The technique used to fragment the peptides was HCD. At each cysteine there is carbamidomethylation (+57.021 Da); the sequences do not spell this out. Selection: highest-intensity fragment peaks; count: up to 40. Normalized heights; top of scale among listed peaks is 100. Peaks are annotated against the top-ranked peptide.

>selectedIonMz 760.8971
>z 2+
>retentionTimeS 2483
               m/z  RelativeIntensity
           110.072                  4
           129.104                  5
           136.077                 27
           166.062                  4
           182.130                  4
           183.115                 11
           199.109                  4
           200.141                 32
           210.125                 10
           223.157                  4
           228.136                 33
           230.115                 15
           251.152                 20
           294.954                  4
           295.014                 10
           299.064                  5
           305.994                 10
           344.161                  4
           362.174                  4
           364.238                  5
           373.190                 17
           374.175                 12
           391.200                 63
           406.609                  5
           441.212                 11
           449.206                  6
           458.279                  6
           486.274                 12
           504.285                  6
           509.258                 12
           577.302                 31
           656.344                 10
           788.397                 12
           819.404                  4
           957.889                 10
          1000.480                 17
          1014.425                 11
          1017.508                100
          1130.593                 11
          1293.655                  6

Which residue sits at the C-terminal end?
N (asparagine).

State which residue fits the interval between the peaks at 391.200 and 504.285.
Here the gap is 113.085, a match for leucine or isoleucine (L/I) with its residue mass of 113.084.

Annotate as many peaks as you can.
y2 +PN at 230.12 | y3 +N at 344.16 | y4 +P at 441.21 | y6 +SK at 656.34 | y7 +Y at 819.40 | y9 +PT at 1017.51 | y9^2+ at 509.26 | y10 +I at 1130.59 | y11 +Y at 1293.66 | b2 +QV at 228.14 | b3 +Y at 391.20 | b4 +I at 504.29 | y9-NH3 at 1000.48 | b2-H2O at 210.13 | b3-H2O at 373.19 | b3-NH3 at 374.18 | b4-H2O at 486.27 | a2 at 200.14 | internal PT at 199.11 | internal PTY at 362.17 | internal PTYS at 449.21 | internal PTYSK at 577.30 | Imm-Y at 136.08

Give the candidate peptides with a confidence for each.
QVYIPTYSKPNPN
Probability: 0.99